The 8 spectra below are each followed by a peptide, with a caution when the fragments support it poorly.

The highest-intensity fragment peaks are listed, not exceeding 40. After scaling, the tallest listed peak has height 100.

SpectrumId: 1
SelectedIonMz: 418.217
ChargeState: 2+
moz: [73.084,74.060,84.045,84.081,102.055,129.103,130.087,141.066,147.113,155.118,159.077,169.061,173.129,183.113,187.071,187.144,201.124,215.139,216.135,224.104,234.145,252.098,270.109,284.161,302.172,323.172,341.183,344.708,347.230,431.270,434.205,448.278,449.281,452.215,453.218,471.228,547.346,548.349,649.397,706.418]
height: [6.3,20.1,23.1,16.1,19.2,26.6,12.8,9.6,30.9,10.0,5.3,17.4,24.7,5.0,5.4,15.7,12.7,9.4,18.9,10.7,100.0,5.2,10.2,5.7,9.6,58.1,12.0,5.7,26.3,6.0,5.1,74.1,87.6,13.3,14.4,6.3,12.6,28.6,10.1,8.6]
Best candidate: KN(deam)PFNSK
Conf.: 75%
Close rivals: KNPFN(deam)SK (25%)
Neutral mass: 834.419 Da
Labelled peaks (best match): immonium K-NH3 at 84.08, y1-H2O at 129.10, y1-NH3 at 130.09, y1 at 147.11, a2 at 216.14, y2 at 234.15, b3-H2O at 323.17, b3 at 341.18, b4-NH3 at 471.23

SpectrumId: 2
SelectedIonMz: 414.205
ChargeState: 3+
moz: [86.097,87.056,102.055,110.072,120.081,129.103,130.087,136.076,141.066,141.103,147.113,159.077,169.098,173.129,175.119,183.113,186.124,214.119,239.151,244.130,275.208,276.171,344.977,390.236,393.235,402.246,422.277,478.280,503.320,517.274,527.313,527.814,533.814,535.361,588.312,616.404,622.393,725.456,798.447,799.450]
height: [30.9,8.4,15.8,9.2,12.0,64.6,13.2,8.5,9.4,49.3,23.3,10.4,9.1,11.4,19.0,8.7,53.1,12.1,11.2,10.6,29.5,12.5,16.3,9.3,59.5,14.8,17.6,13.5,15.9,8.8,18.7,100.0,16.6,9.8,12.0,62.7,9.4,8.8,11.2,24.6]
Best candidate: M(ox)NNNESLFKK
Conf.: 99%
Modifications: oxidation on M1; Calculated monoisotopic mass: 1239.5918 Da; Neutral mass: 1239.593 Da; Residues the ladder does not order: M1-E5
Labelled peaks: immonium L/I at 86.10, immonium N at 87.06, immonium E at 102.06, immonium F at 120.08, y1-H2O at 129.10, y1-NH3 at 130.09, y1 at 147.11, y2 at 275.21, y3 at 422.28, y4 at 535.36, y5 at 622.39

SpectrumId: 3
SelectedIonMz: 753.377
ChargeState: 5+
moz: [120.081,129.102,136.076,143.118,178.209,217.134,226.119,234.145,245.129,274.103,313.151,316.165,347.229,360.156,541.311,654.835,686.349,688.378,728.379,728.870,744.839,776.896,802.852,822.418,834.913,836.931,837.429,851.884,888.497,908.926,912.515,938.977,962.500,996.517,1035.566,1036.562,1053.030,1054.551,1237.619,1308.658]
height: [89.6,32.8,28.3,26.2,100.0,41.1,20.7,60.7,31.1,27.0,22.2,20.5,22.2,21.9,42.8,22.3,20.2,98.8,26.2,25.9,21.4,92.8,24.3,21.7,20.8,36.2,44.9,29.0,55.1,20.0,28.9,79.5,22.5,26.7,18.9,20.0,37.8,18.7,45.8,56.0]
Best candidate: unidentified
Neutral mass: 3761.849 Da

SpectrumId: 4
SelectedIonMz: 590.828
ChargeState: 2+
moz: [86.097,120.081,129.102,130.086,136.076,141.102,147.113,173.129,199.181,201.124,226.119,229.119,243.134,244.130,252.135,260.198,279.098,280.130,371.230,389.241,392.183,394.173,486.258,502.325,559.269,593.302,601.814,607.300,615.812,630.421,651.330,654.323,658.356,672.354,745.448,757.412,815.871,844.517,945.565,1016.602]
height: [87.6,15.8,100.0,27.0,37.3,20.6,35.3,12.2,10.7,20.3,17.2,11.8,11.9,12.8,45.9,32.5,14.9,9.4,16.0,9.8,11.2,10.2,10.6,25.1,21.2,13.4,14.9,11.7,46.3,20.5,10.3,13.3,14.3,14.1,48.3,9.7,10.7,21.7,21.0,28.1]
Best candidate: unassigned
Neutral mass: 1179.641 Da

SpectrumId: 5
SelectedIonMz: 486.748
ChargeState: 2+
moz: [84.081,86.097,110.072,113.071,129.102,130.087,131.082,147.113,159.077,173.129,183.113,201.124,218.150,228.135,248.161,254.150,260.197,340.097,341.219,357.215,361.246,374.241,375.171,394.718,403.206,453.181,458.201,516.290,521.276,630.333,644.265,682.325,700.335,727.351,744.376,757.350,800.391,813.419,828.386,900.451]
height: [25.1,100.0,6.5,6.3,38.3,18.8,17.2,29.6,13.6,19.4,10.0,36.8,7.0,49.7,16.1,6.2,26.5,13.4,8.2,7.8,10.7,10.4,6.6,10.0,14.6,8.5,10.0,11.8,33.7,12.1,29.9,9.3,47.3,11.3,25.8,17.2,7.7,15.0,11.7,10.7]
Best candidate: N(deam)LNNINRN
Conf.: 60%
Close rivals: NLNNINRN as its M+1 isotope (25%); NLN(deam)NINRN (10%)
Neutral mass: 971.481 Da
Labelled peaks (best match): immonium L/I at 86.10, a2 at 201.12, y3 at 403.21, y4 at 516.29, y5 at 630.33, y6-NH3 at 727.35, y6 at 744.38

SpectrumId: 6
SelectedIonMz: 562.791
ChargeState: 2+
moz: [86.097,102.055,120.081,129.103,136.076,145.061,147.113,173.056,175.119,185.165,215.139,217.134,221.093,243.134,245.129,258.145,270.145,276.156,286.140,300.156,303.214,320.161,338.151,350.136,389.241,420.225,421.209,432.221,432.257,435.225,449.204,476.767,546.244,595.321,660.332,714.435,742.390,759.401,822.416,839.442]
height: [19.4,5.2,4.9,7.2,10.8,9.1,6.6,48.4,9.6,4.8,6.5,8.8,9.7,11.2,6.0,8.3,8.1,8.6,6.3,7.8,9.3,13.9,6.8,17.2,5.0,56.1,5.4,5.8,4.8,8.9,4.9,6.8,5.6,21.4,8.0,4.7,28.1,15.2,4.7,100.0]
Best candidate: (ac)-ELPFYEKR as its M+1 isotope
Conf.: 90%
Modifications: acetylation on the N-terminus; Calculated monoisotopic mass: 1122.5710 Da; Neutral mass: 1123.567 Da (M+1 peak); Residues the ladder does not order: none
Labelled peaks: immonium L/I at 86.10, immonium E at 102.06, immonium F at 120.08, immonium Y at 136.08, y1 at 175.12, int. PF-CO at 217.13, int. PF at 245.13, int. EK at 258.15, y2 at 303.21, y6 2+ at 420.23, int. YEK at 421.21, y3 at 432.26, y7 2+ at 476.77, y4 at 595.32, y5 at 742.39, y6-NH3 at 822.42, y6 at 839.44

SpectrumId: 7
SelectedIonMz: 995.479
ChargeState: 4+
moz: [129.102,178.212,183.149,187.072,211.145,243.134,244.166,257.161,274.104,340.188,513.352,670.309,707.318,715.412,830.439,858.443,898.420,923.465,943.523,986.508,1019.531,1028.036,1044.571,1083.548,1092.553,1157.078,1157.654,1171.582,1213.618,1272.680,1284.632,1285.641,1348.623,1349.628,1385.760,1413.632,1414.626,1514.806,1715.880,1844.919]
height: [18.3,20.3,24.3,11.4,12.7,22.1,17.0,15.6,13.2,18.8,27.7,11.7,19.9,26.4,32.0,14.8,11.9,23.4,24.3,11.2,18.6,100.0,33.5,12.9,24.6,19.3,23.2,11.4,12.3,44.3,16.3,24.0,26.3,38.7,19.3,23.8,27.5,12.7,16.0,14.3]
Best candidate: not identified
Neutral mass: 3977.887 Da

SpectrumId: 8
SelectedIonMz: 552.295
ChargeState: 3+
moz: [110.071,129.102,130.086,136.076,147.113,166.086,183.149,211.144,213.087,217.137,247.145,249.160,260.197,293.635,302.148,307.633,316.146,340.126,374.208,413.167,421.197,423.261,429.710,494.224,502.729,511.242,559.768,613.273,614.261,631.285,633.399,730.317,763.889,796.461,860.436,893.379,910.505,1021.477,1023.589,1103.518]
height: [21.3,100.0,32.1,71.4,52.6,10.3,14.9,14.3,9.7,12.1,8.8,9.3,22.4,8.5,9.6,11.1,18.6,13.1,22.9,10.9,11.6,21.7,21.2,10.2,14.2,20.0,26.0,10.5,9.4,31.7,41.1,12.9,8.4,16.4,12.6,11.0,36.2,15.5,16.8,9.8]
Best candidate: KYSN(deam)HINYPIYIK as its M+1 isotope
Conf.: 99%
Modifications: deamidation on N4; Calculated monoisotopic mass: 1652.8562 Da; Neutral mass: 1653.863 Da (M+1 peak); Residues the ladder does not order: K1-N4
Labelled peaks: immonium H at 110.07, y1-H2O at 129.10, y1-NH3 at 130.09, immonium Y at 136.08, y1 at 147.11, int. PI-CO at 183.15, int. PI at 211.14, y2 at 260.20, b5-NH3 2+ at 307.63, b5 2+ at 316.15, int. SN(deam)H at 340.13, int. YPI at 374.21, b7-NH3 2+ at 421.20, y3 at 423.26, b7 2+ at 429.71, b4 at 494.22, b8-NH3 2+ at 502.73, b8 2+ at 511.24, b9 2+ at 559.77, b5-H2O at 613.27, b5-NH3 at 614.26, b5 at 631.29, y5 at 633.40, y6 at 796.46, y7 at 910.51, b8 at 1021.48, y8 at 1023.59

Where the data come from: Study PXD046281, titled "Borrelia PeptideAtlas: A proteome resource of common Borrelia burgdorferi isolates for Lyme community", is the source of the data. organism=Borreliella burgdorferi.